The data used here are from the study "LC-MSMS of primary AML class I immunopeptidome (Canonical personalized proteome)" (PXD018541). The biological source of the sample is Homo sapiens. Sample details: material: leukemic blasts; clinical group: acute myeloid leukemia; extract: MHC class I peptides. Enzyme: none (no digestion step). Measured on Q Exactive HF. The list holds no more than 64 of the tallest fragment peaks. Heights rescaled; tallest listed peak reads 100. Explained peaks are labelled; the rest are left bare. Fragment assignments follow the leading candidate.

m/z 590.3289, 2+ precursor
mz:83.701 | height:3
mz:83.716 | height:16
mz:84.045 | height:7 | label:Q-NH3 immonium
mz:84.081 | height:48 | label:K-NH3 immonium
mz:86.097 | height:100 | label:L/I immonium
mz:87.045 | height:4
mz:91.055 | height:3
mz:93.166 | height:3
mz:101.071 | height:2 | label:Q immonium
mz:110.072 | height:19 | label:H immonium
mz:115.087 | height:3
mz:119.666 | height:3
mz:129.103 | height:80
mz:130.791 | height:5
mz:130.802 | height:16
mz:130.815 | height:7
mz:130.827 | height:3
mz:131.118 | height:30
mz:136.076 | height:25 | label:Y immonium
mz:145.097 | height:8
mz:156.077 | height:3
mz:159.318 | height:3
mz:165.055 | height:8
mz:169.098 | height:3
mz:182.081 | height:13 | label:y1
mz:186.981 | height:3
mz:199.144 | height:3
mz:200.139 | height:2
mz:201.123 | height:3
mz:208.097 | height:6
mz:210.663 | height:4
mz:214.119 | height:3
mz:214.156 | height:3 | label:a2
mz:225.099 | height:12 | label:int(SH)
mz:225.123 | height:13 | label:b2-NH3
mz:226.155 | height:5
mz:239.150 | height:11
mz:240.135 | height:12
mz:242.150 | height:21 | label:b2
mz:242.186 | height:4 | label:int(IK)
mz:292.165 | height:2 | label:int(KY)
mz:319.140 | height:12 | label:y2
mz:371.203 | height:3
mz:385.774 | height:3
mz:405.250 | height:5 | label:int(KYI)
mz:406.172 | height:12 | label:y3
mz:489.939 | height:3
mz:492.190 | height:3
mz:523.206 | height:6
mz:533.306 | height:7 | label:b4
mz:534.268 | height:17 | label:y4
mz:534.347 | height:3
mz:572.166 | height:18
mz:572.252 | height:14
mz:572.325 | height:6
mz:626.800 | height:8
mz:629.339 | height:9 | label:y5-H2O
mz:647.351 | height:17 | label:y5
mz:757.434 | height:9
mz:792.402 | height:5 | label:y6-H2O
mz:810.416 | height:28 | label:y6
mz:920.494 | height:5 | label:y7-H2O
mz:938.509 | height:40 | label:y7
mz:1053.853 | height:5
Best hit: IQKYIKSHY
Probability: 0.99
PTMs: none
Chemical formula: C56H86N14O14
Calculated monoisotopic mass: 1178.6448 Da
Bonds covered: 7 of 8
From protein: Histone H1.0 (H1-0, P07305)
Protein's organism: Homo sapiens
Precursor neutral mass: 1178.643 Da
Order not shown by the fragments: I1-Q2